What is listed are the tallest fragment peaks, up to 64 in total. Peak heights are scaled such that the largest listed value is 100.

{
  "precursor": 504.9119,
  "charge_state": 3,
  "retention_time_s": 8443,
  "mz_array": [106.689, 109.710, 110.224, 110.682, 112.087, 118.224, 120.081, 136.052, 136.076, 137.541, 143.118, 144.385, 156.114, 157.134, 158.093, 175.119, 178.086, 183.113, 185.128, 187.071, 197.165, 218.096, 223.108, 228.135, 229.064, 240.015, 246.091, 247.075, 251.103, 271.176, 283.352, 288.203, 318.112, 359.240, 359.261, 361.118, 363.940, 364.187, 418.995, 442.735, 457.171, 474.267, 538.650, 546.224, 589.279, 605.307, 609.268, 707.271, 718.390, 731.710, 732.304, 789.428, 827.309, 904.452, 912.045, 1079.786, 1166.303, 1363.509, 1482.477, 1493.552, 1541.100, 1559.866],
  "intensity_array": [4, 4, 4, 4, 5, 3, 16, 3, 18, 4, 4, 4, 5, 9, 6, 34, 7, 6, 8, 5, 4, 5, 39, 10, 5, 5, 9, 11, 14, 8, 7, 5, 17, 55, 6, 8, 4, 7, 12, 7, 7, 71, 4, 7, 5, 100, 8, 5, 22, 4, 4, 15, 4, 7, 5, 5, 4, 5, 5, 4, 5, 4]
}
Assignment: SYLNMDAIMDAIR - 0.99
Modified residues: none | Molecular formula: C64H105N17O21S2 | Calculated mass: 1511.7112 Da | Intensity explained: 72% | Bonds covered: 10 of 12 | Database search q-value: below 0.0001 | Order not shown by the fragments: S1-Y2, N4-M5
Assignments: {"112.09": "Imm-R-NH3", "136.08": "Imm-Y", "157.13": "internal AI-CO", "158.09": "y1-NH3+", "175.12": "y1+", "185.13": "internal AI", "187.07": "internal DA", "218.10": "internal NM-CO", "223.11": "a2+", "228.14": "internal LN", "246.09": "internal NM", "247.08": "internal MD", "251.10": "b2+", "271.18": "y2-NH3+", "288.20": "y2+", "318.11": "internal MDA", "359.24": "y3+", "361.12": "internal NMD", "364.19": "b3+", "474.27": "y4+", "605.31": "y5+", "609.27": "b5+", "707.27": "b6-NH3+", "718.39": "y6+", "789.43": "y7+", "904.45": "y8+"}

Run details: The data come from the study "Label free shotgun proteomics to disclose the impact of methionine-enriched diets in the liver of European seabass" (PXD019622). Species: Dicentrarchus labrax. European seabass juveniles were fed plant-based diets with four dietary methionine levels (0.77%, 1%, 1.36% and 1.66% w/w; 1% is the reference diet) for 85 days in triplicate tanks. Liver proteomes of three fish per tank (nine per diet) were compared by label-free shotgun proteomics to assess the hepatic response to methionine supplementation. Sample conditions: material: liver; time: 85 days of feeding. Protein cleavage by trypsin. Spectra from Q Exactive.